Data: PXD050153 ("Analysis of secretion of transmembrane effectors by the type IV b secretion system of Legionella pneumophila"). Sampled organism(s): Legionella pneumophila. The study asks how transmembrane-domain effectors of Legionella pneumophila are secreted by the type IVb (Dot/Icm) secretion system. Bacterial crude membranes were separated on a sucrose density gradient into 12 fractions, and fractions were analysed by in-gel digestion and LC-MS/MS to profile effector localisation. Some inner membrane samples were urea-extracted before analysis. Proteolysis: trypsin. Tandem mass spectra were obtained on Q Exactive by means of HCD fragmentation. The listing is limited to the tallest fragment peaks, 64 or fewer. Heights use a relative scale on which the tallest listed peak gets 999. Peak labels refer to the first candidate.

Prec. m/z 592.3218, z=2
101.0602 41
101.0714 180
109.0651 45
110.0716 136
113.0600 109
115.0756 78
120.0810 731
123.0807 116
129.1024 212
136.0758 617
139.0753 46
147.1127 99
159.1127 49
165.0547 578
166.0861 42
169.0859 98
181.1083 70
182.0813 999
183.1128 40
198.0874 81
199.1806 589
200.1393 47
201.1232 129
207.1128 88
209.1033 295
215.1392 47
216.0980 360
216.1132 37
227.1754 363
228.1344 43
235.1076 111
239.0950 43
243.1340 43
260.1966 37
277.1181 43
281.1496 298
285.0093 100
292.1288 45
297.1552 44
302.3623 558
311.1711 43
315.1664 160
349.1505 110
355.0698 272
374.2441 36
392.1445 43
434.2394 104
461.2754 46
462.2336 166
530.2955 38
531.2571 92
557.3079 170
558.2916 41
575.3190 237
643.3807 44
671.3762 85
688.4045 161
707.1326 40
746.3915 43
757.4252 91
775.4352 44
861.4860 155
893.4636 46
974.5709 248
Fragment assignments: y1 (182.0813), immonium F (120.0810), immonium Y (136.0758), a2 (199.1806), b2 (227.1754), internal SQ (216.0980), y2 (281.1496), b5 (575.3190), immonium Q (101.0714), b5-H2O (557.3079), internal IFSN (462.2336), b6 (688.4045), internal SNI (315.1664), internal IS (201.1232), internal FS (235.1076), internal FSN (349.1505), b7-H2O (757.4252), internal FS-CO (207.1128), b6-NH3 (671.3762), internal SQ-H2O (198.0874), internal NI-CO (200.1393), b4 (461.2754), b7 (775.4352), internal SNI-H2O (297.1552), internal NI (228.1344), b5-NH3 (558.2916), internal IS-H2O (183.1128), b3 (374.2441)
Best match: LIFSNISQVY
Certainty: 0.99
Chemical formula: C56H86N12O16 | Mass error: +0.5 ppm | Intensity explained: 59% | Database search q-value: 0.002 | Measured neutral mass: 1182.629 Da | Termini: one end was not made by the enzyme